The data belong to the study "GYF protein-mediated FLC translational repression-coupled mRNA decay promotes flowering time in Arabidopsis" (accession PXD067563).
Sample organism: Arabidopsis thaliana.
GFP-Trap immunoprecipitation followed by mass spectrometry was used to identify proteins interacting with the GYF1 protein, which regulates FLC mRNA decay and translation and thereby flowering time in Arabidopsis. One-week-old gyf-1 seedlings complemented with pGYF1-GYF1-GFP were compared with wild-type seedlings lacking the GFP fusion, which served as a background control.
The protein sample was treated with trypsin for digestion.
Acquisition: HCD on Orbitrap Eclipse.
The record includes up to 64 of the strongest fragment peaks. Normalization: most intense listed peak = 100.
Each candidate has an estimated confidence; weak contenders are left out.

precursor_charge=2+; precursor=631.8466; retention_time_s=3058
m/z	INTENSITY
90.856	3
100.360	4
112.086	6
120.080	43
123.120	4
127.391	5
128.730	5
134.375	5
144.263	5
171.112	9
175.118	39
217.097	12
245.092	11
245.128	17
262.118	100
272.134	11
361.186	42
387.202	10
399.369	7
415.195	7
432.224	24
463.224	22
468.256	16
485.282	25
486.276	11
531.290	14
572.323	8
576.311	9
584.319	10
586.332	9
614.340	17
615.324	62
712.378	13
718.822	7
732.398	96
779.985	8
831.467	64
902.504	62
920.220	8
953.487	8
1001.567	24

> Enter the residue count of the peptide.
Number of residues: 13.

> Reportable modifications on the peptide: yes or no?
No, none to report.

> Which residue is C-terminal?
R = arginine.

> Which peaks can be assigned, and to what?
* 262.118 = b2
* 732.398 = y8
* 831.467 = y9
* 902.504 = y10
* 615.324 = y7-H2O
* 120.080 = Imm-F
* 361.186 = b3
* 175.118 = y1
* 1001.567 = y11
* 432.224 = b4
* 463.224 = y5
* 531.290 = b5
* 245.092 = b2-NH3
* 171.112 = VA internal
* 576.311 = y6
* 415.195 = b4-NH3
* 112.086 = Imm-R-NH3

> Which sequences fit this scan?
  FNVAVVGLGSSGR: 0.99

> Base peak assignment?
The annotation at m/z 262.118 is b2, which stands for the first 2 residues (FN), charge 1+.

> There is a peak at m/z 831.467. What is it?
Identity of m/z 831.467: y9 - the last 9 residues (VVGLGSSGR), charge 1+.